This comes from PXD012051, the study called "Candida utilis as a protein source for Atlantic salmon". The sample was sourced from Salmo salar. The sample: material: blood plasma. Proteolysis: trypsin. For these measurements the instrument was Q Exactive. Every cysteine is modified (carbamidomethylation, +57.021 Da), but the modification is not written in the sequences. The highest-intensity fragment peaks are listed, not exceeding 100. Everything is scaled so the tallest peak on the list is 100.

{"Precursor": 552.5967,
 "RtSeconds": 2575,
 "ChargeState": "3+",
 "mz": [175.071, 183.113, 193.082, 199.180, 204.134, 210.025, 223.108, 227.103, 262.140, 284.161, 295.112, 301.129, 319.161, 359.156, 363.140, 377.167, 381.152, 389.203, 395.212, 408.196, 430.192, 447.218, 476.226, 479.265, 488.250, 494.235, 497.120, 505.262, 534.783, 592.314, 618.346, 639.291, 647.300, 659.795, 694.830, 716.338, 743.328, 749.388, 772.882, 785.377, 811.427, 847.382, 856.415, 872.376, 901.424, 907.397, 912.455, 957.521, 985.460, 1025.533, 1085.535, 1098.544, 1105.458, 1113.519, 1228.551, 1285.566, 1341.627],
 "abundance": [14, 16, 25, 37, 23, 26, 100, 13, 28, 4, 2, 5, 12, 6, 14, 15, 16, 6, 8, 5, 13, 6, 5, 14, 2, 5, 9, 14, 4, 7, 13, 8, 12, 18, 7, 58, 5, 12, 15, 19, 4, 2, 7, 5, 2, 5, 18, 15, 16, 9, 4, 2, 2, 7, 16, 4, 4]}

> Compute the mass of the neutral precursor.
Mass (neutral) 1654.768 Da, computed as (m/z − 1.00728) × 3.

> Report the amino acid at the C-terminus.
The residue is lysine (K).

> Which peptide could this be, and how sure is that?
SYENHLYMIKDDK
Confidence in the match: 0.99

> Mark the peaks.
a2 at 223.11, y2 at 262.14, y7 at 912.46, internal ENH at 381.15, y3 at 377.17, y4 at 505.26, internal ENH-H2O at 363.14, y5 at 618.35, y6 at 749.39, y8 at 1025.53, y11-NH3++ at 694.83, y3-H2O at 359.16, internal LYM at 408.20, b7 at 907.40, internal ENHL at 494.24, internal MIKD at 488.25

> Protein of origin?
Hemopexin (hpxa, A0A1S3PQV6), residues 314 to 326.

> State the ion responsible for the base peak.
m/z 223.108 corresponds to a2, i.e. the first 2 residues (SY), charge 1+, minus CO.

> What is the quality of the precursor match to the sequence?
Against the calculated m/z of 552.5960, the error is +1.3 ppm.